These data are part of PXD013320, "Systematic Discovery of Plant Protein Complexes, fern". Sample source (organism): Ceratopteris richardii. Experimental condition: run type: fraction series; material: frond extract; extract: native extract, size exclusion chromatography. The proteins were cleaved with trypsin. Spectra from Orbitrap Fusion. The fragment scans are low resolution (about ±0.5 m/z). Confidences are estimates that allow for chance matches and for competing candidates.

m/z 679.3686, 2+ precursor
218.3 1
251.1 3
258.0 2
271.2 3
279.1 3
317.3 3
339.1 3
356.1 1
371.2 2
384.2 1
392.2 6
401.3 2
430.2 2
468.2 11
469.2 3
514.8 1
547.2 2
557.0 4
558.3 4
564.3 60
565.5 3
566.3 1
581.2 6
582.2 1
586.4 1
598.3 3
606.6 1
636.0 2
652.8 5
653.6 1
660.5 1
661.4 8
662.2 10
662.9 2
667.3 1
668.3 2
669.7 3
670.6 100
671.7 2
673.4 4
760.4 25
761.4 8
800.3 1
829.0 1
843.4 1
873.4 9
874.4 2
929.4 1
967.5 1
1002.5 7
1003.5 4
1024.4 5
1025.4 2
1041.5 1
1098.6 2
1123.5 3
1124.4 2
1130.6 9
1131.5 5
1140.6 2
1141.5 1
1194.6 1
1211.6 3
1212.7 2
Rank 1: QVQELSDQIVAK
P(correct): 99%
Modified residues: none; Elemental formula: C58H100N16O21; Monoisotopic mass: 1356.7249 Da; Mass error: -1.7 ppm; Explained intensity: 61%; Bond coverage: 8 of 11; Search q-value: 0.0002; From protein: ATP synthase subunit b', chloroplastic (KP509_17G082700, A0A8T2SXZ4); Protein positions: 221-232; Organism: Ceratopteris richardii; Order not shown by the fragments: Q1-V2, Q8-I9, A11-K12
What each peak is: 670.6 precursor-H2O 2+ | 760.4 y7 | 468.2 b4-NH3 | 1130.6 y10 | 873.4 y8 | 761.4 y7 iso1 | 1002.5 y9 | 581.2 b5-NH3 | 1131.5 y10 iso1 | 1024.4 b9-NH3 | 558.3 y5 | 1003.5 y9 iso1 | 673.4 y6 | 1123.5 b10-NH3 | 339.1 b3-NH3 | 317.3 y3 | 469.2 b4-NH3 iso1 | 598.3 b5 | 1140.6 b10 | 668.3 b6-NH3 | 874.4 y8 iso1 | 1025.4 b9-NH3 iso1 | 1124.4 b10-NH3 iso1 | 1041.5 b9 | 582.2 b5-NH3 iso1 | 1141.5 b10 iso1